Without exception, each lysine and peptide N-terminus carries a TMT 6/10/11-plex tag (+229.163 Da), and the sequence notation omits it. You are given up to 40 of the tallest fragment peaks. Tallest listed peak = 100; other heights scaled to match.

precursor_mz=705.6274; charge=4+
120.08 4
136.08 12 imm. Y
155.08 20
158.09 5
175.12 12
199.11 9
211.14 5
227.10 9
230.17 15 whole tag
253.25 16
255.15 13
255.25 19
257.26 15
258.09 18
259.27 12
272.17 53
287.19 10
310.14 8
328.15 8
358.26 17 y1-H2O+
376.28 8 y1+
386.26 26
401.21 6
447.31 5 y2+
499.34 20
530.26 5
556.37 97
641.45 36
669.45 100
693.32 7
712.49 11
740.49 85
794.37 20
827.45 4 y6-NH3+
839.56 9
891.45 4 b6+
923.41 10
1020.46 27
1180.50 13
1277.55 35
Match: TM(+15.99)LGENLYPLVEQLEPDNAAK
Probability correct: 60%
Other candidates: none of these 40%
Measured neutral mass: 2818.480 Da

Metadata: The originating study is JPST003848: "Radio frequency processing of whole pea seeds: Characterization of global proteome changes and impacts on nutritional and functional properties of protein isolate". The origin of the sample is Lathyrus oleraceus subsp. oleraceus. Experimental condition: material: seed protein isolate. The digestion used trypsin. Instrument used: Q Exactive.